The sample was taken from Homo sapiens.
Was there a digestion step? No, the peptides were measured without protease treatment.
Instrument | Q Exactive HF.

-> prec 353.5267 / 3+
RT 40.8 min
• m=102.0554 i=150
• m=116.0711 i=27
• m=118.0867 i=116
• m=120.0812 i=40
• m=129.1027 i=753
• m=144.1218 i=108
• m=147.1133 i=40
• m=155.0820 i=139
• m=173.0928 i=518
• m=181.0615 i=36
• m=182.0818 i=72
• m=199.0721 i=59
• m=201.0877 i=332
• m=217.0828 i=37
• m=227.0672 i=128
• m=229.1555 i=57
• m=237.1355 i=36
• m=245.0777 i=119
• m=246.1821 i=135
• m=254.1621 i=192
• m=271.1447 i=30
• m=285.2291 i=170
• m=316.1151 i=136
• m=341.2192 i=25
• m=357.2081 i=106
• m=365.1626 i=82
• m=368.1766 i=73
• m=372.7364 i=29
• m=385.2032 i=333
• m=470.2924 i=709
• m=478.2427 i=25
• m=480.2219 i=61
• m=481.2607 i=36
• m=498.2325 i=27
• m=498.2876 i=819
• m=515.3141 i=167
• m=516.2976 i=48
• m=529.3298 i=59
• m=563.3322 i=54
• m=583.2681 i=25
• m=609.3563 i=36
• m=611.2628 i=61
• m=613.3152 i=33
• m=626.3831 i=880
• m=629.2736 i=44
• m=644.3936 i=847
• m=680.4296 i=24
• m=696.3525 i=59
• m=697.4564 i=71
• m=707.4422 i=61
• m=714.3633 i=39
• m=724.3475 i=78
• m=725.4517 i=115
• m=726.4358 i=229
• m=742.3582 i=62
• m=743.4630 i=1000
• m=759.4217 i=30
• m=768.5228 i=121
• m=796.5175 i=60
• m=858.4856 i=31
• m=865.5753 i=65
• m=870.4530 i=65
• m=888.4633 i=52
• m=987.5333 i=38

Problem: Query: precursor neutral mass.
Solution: Subtract 1.00728 from the m/z and multiply the result by 3: 1057.558 Da.

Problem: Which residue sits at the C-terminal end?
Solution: The residue is valine (V).

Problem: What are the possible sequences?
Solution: AEDPRMIKV - 99%

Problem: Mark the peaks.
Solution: {"743.4630": "y6+", "626.3831": "internal PRMIK", "498.2876": "internal PRMI", "173.0928": "a2+", "385.2032": "internal PRM", "201.0877": "b2+", "726.4358": "y6-NH3+", "102.0554": "imm E", "316.1151": "b3+", "246.1821": "y2+", "118.0867": "y1+", "529.3298": "internal RMIK", "229.1555": "y2-NH3+", "987.5333": "y8+", "858.4856": "y7+", "498.2325": "internal EDPR"}

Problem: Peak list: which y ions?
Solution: y1, y2, y6, y7 and y8.

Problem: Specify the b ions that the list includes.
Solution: b2 and b3.